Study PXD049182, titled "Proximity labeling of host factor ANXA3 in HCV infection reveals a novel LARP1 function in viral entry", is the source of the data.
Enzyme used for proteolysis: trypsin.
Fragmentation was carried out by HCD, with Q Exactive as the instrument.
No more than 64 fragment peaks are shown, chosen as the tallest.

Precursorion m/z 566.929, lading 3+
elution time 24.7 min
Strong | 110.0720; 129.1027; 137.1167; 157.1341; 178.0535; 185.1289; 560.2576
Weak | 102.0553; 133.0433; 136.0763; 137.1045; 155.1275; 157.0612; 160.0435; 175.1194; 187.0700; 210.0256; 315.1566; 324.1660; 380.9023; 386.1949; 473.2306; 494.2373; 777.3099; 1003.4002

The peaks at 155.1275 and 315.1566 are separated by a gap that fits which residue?
A residue mass of 160.0306, that of cysteine (C) with carbamidomethylation, matches the observed gap of 160.0291.

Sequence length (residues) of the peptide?
The peptide has 16 residues.

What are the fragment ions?
102.06 [immonium E], 110.07 [immonium H], 133.04 [immonium C(cam)], 137.12 [y1-H2O], 155.13 [y1], 157.13 [a2], 185.13 [b2], 187.07 [EG internal], 315.16 [y2], 324.17 [SVH internal], 386.19 [y3], 473.23 [y4], 560.26 [y5], 777.31 [y7], 1003.40 [y9]

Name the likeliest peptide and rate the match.
1) AISVHSTPEGC(cam)SSAC(cam)K(+8) (0.99)

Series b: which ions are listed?
b2.

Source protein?
Insulin-like growth factor 2 mRNA-binding protein 1 (IGF2BP1, Q9NZI8, Homo sapiens), residues 243 to 258.

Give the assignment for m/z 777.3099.
Identity of m/z 777.3099: y7 - the last 7 residues (GCSSACK), charge 1+.